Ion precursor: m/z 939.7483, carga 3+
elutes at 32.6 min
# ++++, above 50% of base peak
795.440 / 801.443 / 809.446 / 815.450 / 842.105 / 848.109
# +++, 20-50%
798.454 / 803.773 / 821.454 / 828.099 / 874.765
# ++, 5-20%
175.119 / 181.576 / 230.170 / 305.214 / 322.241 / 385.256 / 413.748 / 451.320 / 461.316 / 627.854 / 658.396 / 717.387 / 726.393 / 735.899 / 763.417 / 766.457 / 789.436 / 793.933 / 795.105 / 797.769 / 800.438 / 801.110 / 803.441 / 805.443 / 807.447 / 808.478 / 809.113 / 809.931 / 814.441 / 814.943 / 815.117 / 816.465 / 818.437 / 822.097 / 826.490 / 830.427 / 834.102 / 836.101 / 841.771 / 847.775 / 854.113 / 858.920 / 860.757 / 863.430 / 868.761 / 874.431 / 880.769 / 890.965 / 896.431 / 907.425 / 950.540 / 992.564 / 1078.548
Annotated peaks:
175.12,y1 +R
385.26,y3 +PI
826.49,y7
413.75,y7^2+
461.32,b1 +(+304.21)-R
808.48,y7-H2O
992.56,y9-H3PO4
863.43,y15-H3PO4^2+
658.40,b4-H3PO4
896.43,b6-H3PO4
305.21,cleaved tag
Best candidate: (+304.21)-RGAS(+79.97)AS(+79.97)PQGRQS(+79.97)PS(+79.97)PSTRPIR [75%]

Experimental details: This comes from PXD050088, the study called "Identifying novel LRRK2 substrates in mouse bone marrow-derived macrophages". Biological source: Mus musculus. Proteins were digested with trypsin. Mass spectrometer Orbitrap Eclipse, fragmentation HCD.